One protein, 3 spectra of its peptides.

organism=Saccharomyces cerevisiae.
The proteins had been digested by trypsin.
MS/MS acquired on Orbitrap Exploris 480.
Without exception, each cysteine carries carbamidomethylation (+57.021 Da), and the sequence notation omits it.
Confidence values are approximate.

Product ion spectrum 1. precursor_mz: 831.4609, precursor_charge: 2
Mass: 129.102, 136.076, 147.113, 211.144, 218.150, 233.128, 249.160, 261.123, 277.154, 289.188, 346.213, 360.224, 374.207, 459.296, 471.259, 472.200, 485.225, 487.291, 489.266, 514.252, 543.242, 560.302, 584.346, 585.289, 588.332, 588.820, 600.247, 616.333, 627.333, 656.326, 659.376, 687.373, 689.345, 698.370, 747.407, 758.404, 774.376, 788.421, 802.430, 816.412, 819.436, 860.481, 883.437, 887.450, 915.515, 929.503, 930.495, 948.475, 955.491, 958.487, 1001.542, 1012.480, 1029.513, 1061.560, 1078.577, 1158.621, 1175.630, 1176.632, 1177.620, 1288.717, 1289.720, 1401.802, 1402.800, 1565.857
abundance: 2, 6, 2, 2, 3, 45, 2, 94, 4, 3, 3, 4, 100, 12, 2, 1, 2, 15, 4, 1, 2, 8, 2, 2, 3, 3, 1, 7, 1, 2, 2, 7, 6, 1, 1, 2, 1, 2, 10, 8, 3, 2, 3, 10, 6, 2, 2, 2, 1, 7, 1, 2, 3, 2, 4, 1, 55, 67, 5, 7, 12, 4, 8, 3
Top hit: PYLLPYILEAEAAAK - very strong
Ion assignments:
374.207  b3
261.123  b2
1176.632  y11 13C
1175.630  y11
233.128  a2
487.291  b4
459.296  a4
802.430  y8
560.302  y6
1288.717  y12
687.373  int PYILEA
616.333  int PYILE
136.076  immonium Y
915.515  y9
689.345  y7
360.224  y4
1078.577  y10
1401.802  y13
489.266  y5
277.154  int YL
346.213  a3
218.150  y2
289.188  y3
471.259  y5-H2O
249.160  int YL-CO
129.102  y1-H2O
147.113  y1
1061.560  y10-NH3
584.346  b5
211.144  int LP
747.407  b6

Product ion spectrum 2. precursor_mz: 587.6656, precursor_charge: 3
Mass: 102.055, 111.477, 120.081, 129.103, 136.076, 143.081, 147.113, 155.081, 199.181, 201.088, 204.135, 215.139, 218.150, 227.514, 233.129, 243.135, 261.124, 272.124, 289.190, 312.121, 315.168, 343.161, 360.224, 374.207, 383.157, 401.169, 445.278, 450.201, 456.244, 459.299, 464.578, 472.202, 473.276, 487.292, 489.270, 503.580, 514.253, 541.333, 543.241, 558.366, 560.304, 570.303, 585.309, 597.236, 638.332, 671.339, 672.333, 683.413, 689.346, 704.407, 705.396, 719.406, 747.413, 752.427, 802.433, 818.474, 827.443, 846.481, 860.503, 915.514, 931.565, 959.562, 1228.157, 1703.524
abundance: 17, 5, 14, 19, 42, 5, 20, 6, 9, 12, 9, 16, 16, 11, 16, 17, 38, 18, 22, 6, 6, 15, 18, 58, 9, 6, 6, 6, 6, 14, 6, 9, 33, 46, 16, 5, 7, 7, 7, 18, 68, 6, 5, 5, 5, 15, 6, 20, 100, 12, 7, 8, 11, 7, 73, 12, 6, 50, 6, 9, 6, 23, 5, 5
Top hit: VPYLLPYILEAEAAAK - very strong
Ion assignments:
689.346  y7
802.433  y8
560.304  y6
374.207  int PYL
846.481  b7
487.292  int PYLL
136.076  immonium Y
261.124  int PY
473.276  b4
959.562  b8
289.190  y3
683.413  b6
147.113  y1
129.103  y1-H2O
360.224  y4
272.124  int AEA
243.135  int LE
102.055  immonium E
233.129  int PY-CO
218.150  y2
215.139  int LE-CO
489.270  y5
671.339  y7-H2O
343.161  int AEAA
201.088  int EA
747.413  int PYLLPY
915.514  y9
931.565  a8
401.169  int EAEA
143.081  int AA

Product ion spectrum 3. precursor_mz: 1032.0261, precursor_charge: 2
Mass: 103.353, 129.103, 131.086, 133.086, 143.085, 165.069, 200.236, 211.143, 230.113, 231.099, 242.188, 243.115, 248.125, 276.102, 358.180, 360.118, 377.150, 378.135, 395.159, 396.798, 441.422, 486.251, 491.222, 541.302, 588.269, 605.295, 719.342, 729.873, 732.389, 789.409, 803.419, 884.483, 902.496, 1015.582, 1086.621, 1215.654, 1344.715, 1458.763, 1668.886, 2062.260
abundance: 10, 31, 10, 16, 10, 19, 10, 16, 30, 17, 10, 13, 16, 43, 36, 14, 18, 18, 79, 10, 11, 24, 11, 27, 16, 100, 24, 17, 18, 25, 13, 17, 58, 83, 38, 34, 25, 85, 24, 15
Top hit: LGLKFDDLIAEENPIM[+15.9949]QT - very strong
Ion assignments:
605.295  y5
1458.763  b13
1015.582  b9
395.159  y3
902.496  b8
276.102  int M[+15.9949]Q
1086.621  b10
358.180  int PIM[+15.9949]
1215.654  b11
230.113  y2-H2O
789.409  b7
1344.715  b12
1668.886  b15
719.342  y6
377.150  y3-H2O
378.135  y3-NH3
729.873  b13²⁺
884.483  b8-H2O
231.099  y2-NH3
588.269  y5-NH3
248.125  y2
211.143  int PI
491.222  y4-NH3
242.188  int LK

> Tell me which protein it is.
Cytochrome b-c1 complex subunit 7, mitochondrial (QCR7, P00128).

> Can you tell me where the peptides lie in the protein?
LGLKFDDLIAEENPIMQT (41-58), VPYLLPYILEAEAAAK (100-115), PYLLPYILEAEAAAK (101-115).

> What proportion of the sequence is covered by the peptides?
34 out of 127 residues (27%).